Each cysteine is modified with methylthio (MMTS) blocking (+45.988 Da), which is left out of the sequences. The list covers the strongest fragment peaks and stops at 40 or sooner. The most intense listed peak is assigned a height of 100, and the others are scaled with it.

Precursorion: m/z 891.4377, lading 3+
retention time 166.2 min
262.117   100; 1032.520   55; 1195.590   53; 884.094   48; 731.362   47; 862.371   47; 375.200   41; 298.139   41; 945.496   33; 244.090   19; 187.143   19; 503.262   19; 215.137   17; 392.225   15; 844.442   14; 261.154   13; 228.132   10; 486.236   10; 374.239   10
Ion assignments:
  261.154 y2 +NK
  374.239 y3 +L
  731.362 y6 +NNE
  844.442 y7 +I
  945.496 y8 +T
  1032.520 y9 +S
  1195.590 y10 +Y
  262.117 b2 +FN
  375.200 b3 +I
  503.262 b4 +Q
  486.236 b4-NH3
  187.143 internal TI-CO
  215.137 internal TI
  228.132 internal NI
  244.090 internal NE
Best match: FNIQPTWSFNELYSTINNELNK
Assignment confidence: strong
Close rivals: none
PTMs: none; Molecular formula: C122H178N30O38; Theoretical neutral mass: 2671.2918 Da; Mass error: -0.2 ppm; Cleavages seen: 10 of 21; Protein: L-2-aminoadipate reductase (LYS2, P07702); Location: 87-108; Organism: Saccharomyces cerevisiae; Neutral mass: 2671.291 Da; Stretches of unproven order: F1-N2, P5-L12, N17-E19, N21-K22

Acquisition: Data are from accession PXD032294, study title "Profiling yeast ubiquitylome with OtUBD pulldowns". Source species: Saccharomyces cerevisiae. Recorded for this sample: material: whole cell lysate, affinity pulldown eluate; medium: YPD; time: mid-exponential phase. The proteins had been digested by trypsin. Acquisition was done on Q Exactive.